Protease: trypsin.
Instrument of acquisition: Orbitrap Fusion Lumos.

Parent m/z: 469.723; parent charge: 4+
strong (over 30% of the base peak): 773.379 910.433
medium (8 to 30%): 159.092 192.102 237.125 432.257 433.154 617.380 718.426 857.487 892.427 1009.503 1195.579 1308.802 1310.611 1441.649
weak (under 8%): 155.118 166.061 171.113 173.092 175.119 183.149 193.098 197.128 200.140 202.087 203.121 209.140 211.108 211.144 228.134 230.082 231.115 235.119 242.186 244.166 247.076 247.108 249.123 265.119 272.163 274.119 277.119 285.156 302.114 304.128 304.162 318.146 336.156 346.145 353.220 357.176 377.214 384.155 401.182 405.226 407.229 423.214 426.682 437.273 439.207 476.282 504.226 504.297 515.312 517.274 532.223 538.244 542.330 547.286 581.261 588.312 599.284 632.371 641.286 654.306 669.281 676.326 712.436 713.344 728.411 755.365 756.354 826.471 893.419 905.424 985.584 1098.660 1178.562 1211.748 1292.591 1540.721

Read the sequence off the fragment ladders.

Precursor m/z = 469.723, charge = 4+, neutral mass = 1874.863 Da.

y ions in order from the C-terminus, measured from water plus a proton (19.018):
y1 175.119: +156.101 = R
y2 304.162: +129.043 = E
y3 432.257: +128.095 = K
y4 547.286: +115.029 = D
y5 676.326: +129.040 = E
y6 773.379: +97.053 = P
y7 910.433: +137.054 = H
y8 1009.503: +99.070 = V
y9 1195.579: +186.076 = W
y10 1310.611: +115.032 = D
y11 1441.649: +131.038 = M
y12 1540.721: +99.072 = V
Delta (MH+ - last y): 335.15 = a gap, not read here

Here is the b series, read from the N-terminus and starting from a proton (1.007):
b2 265.119: +264.112 = a gap, perhaps T + Y
b3 336.156: +71.037 = A

These steps get as far as {264.112}AVMDWVHPEDKER, leaving the gaps open.

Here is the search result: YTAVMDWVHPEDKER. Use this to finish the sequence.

- YT: calculated 264.111, observed 264.112
Total: 1874.862 Da calculated, 1874.863 Da from the precursor.

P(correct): 0.99
Explained peaks: y6+ at 773.379; y7+ at 910.433; y11+ at 1441.649; y10+ at 1310.611; y9+ at 1195.579; y3+ at 432.257; a2+ at 237.125; y7-H2O+ at 892.427; y8+ at 1009.503; int MDW at 433.154; immonium W at 159.092; b2-H2O+ at 247.108; y12+ at 1540.721; y1+ at 175.119; int TA at 173.092; b3-H2O+ at 318.146; y5+ at 676.326; y4+ at 547.286; y6-NH3+ at 756.354; int DW at 302.114; b2+ at 265.119; int AV at 171.113; int VMDW at 532.223; int WVH at 423.214; int VM-CO at 203.121; y7-NH3+ at 893.419; int VMD at 346.145; int DW-CO at 274.119; y9-NH3+ at 1178.562; int DWVH at 538.244; y2+ at 304.162; int MD at 247.076; y6-H2O+ at 755.365; y10-H2O+ at 1292.591; b3+ at 336.156; int DWV at 401.182; int VM at 231.115; int HP at 235.119